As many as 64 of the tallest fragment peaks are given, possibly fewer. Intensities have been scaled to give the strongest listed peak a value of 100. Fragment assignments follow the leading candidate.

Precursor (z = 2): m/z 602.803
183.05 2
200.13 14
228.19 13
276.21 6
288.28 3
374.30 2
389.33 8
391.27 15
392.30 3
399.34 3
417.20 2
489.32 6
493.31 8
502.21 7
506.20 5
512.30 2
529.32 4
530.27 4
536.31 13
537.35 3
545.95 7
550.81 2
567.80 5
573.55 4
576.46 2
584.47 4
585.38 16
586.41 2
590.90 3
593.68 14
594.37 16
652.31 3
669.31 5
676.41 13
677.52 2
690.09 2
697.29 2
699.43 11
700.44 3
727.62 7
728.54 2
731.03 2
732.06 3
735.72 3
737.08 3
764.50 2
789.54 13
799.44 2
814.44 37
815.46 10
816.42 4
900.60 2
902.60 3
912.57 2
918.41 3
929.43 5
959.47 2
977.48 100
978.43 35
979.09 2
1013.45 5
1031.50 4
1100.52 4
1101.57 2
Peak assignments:
m/z 276.21: y(2) +TR
m/z 389.33: y(3) +L
m/z 536.31: y(4) +F
m/z 699.43: y(5) +Y
m/z 814.44: y(6) +D
m/z 977.48: y(7) +Y
m/z 545.95: y(8)++ +L
m/z 228.19: b(2) +NL
m/z 391.27: b(3) +Y
m/z 506.20: b(4) +D
m/z 669.31: b(5) +Y
m/z 816.42: b(6) +F
m/z 929.43: b(7) +L
m/z 959.47: y(7)-H2O
m/z 374.30: b(3)-NH3
m/z 652.31: b(5)-NH3
m/z 1013.45: b(8)-NH3
m/z 200.13: a(2)
m/z 593.68: parent-H2O++
m/z 392.30: b(3) M+1
m/z 537.35: y(4) M+1
m/z 700.44: y(5) M+1
m/z 815.46: y(6) M+1
m/z 978.43: y(7) M+1
Peptide call: NLYDYFLTR
P(correct): 99%
Modified residues: none
Formula: C57H81N13O16
Bond coverage: 7 of 8
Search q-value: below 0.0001
Protein match: G-protein coupled receptors family 3 profile domain-containing protein (A0A8W8K829)
Location: 200-208
Organism: Magallana gigas
Order not shown by the fragments: T8-R9

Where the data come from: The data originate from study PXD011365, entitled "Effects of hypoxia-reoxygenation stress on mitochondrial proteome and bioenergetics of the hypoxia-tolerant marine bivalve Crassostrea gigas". Organism of origin: Magallana gigas. Recorded for this sample: material: gill mitochondria; extract: phosphoprotein-enriched mitochondrial proteins. Enzymatic digestion was performed using trypsin. Fragment masses are of low resolution, good to about 0.5 m/z.